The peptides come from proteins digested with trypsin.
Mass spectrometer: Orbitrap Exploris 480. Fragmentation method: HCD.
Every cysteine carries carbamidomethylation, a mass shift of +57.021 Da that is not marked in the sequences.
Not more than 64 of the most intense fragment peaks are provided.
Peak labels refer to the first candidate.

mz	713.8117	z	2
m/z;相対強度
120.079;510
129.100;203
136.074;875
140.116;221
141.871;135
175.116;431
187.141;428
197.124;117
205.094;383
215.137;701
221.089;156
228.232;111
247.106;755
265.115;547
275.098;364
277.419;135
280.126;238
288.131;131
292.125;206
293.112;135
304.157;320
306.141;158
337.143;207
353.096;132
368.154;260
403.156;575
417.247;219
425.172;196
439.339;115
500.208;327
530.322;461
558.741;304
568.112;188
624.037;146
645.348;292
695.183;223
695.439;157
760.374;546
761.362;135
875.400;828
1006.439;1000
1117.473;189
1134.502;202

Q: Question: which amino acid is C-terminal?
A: Arginine, i.e. R.

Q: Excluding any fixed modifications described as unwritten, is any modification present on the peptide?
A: No, nothing to report.

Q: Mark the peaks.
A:
175.116  y1 +R
304.157  y2 +E
530.322  y4 +LL
645.348  y5 +D
760.374  y6 +D
875.400  y7 +D
1006.439  y8 +M
1134.502  y9 +Q
293.112  b2 +EY
1117.473  y9-NH3
558.741  y9-H2O++
275.098  b2-H2O
403.156  b3-H2O
265.115  a2
292.125  int YQ
136.074  imm Y

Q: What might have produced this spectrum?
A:
- EYQMDDDLLER - firm, 99%

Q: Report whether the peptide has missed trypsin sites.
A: There are none.

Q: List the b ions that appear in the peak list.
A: b2.

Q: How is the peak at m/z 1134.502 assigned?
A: The signal at m/z 1134.502 corresponds to y9, namely the last 9 residues (QMDDDLLER), charge 1+.